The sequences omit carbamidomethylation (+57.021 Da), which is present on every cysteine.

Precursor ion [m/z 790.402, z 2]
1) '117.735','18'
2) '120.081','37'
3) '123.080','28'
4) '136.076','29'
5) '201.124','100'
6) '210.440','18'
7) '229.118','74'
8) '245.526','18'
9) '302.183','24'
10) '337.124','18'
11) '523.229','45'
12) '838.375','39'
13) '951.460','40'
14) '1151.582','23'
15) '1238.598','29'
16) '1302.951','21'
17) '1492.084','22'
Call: DLISSLLTVDCSTR
Probability correct: 90%
PTMs: only the fixed ones
Calculated mass: 1578.7923 Da
Species: Phaeodactylum tricornutum
Precursor neutral mass: 1578.789 Da
Residues the ladder does not order: D1-L2, S5-L6, T8-D10, C11-R14
Peak identities:
  523.229 y4
  838.375 y7
  951.460 y8
  1151.582 y10
  1238.598 y11
  229.118 b2
  201.124 a2

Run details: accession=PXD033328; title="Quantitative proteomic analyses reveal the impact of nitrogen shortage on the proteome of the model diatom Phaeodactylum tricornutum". The analysed material came from Phaeodactylum tricornutum. The sample: strain: Pt1 CCMP2561; material: cells; time: 7 days. The protease here was trypsin. The instrument in this experiment was Q Exactive HF; ions were fragmented by HCD.